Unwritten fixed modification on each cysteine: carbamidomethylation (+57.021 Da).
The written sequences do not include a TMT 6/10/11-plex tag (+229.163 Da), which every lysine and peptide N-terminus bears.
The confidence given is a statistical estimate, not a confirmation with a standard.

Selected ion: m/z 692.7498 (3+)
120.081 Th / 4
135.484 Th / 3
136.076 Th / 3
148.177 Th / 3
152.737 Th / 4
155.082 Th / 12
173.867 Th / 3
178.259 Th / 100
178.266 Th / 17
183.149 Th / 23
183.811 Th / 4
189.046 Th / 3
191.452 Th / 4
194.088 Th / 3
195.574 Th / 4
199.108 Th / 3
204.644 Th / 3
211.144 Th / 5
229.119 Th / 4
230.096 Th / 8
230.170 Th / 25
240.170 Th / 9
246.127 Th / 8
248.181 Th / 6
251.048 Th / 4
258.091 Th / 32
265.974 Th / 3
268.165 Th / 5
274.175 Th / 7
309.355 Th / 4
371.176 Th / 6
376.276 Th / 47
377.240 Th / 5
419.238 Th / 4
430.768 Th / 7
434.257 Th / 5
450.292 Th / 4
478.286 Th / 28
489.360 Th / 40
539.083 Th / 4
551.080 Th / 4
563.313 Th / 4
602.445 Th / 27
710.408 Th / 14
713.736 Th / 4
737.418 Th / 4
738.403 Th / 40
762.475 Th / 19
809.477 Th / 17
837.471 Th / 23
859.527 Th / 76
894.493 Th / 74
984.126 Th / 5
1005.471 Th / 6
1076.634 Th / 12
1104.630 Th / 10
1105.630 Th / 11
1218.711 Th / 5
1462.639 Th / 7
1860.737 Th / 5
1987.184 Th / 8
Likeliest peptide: FTPYVGPIIPCILK - 99%
Modified residues: only the fixed ones | Neutral mass: 2075.228 Da
Ion assignments:
120.081 Th / 4 = imm(F)
135.484 Th / 3 = ?
136.076 Th / 3 = imm(Y)
148.177 Th / 3 = ?
152.737 Th / 4 = ?
155.082 Th / 12 = int(GP)
173.867 Th / 3 = ?
178.259 Th / 100 = ?
178.266 Th / 17 = ?
183.149 Th / 23 = int(PI-CO)
183.811 Th / 4 = ?
189.046 Th / 3 = ?
191.452 Th / 4 = ?
194.088 Th / 3 = ?
195.574 Th / 4 = ?
199.108 Th / 3 = int(TP)
204.644 Th / 3 = ?
211.144 Th / 5 = int(PI)
229.119 Th / 4 = ?
230.096 Th / 8 = int(PC-CO)
230.170 Th / 25 = cleaved tag
240.170 Th / 9 = ?
246.127 Th / 8 = ?
248.181 Th / 6 = ?
251.048 Th / 4 = ?
258.091 Th / 32 = int(PC)
265.974 Th / 3 = ?
268.165 Th / 5 = int(GPI)
274.175 Th / 7 = ?
309.355 Th / 4 = ?
371.176 Th / 6 = int(IPC)
376.276 Th / 47 = y1
377.240 Th / 5 = b1
419.238 Th / 4 = ?
430.768 Th / 7 = ?
434.257 Th / 5 = ?
450.292 Th / 4 = a2
478.286 Th / 28 = b2
489.360 Th / 40 = y2
539.083 Th / 4 = ?
551.080 Th / 4 = ?
563.313 Th / 4 = ?
602.445 Th / 27 = y3
710.408 Th / 14 = a4
713.736 Th / 4 = ?
737.418 Th / 4 = ?
738.403 Th / 40 = b4
762.475 Th / 19 = y4
809.477 Th / 17 = a5
837.471 Th / 23 = b5
859.527 Th / 76 = y5
894.493 Th / 74 = b6
984.126 Th / 5 = ?
1005.471 Th / 6 = ?
1076.634 Th / 12 = a8
1104.630 Th / 10 = b8
1105.630 Th / 11 = b8 iso1
1218.711 Th / 5 = ?
1462.639 Th / 7 = ?
1860.737 Th / 5 = ?
1987.184 Th / 8 = ?

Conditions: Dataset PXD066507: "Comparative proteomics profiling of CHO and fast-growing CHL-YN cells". Sample from Cricetulus griseus. Digestion was done with trypsin. Fragmentation by HCD; spectra measured on Orbitrap Fusion Lumos.